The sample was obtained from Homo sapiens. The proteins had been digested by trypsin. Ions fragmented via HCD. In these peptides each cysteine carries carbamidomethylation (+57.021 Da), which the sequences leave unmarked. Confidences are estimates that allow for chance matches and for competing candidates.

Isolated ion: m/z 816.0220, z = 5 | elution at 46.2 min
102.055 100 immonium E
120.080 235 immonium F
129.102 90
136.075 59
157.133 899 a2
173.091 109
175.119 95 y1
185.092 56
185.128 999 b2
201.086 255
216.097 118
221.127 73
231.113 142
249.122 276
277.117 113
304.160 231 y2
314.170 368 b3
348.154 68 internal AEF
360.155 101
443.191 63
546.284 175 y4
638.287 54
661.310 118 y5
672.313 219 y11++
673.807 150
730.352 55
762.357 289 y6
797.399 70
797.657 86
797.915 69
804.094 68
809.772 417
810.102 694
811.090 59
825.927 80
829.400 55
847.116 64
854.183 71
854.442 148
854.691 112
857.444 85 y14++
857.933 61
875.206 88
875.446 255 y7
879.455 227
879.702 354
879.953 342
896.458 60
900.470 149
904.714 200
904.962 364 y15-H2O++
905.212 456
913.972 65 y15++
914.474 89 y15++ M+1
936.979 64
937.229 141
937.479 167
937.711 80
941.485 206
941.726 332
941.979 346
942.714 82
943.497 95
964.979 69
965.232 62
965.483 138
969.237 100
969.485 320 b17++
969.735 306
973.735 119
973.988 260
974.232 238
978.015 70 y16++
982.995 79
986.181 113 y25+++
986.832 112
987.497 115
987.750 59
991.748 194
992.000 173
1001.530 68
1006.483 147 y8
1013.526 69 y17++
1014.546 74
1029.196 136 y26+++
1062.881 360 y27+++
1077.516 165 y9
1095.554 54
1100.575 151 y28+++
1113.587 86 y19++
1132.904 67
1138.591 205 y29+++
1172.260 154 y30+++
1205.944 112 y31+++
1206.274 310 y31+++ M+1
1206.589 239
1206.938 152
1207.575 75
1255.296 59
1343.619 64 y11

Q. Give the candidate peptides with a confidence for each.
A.
  IAEFTTNLTEEEEKSKSLAKLKNKHEAMITDLEER, 99%

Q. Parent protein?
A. Myosin-9 (MYH9, P35579), residues 1001 to 1035.

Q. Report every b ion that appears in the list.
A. b2, b3 and b17.

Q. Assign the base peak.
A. The peak at m/z 185.128 is assigned to b2, which represents the first 2 residues (IA), charge 1+.